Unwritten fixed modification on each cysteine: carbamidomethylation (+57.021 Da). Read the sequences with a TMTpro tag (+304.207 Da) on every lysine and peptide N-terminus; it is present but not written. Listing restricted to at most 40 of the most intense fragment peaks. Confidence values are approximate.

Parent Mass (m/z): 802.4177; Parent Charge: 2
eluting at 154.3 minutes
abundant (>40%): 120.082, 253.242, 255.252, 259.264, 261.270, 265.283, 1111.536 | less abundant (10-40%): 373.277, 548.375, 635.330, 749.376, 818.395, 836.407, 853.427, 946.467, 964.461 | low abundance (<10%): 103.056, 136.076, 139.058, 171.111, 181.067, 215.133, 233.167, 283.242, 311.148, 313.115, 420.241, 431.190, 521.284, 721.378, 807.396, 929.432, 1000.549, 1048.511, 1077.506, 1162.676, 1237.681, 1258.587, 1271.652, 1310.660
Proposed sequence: DTNNSQFFITL
Certainty: 99%
Alternative assignments: none
Chemical formula: C66[13C]7H111N15[15N]2O23
Precursor mass error: -0.4 ppm
Explained intensity: 46%
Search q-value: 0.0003
Assigned peaks:
imm. F 120.082
b7 1111.536
b6 964.461
b5 836.407
b4 749.376
b5-H2O 818.395
b3 635.330
b6-H2O 946.467
b1 420.241
b8 1258.587
a4 721.378
b2 521.284

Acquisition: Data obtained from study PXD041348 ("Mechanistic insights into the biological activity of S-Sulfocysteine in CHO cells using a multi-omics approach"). Sample from Cricetulus griseus. Recorded for this sample: run type: fraction series; strain: CHO-K1 GS; material: cells; extract: tryptic peptides, high pH reversed-phase fraction; fraction: fraction 3. Proteolytic enzyme: trypsin. MS instrument: timsTOF Pro.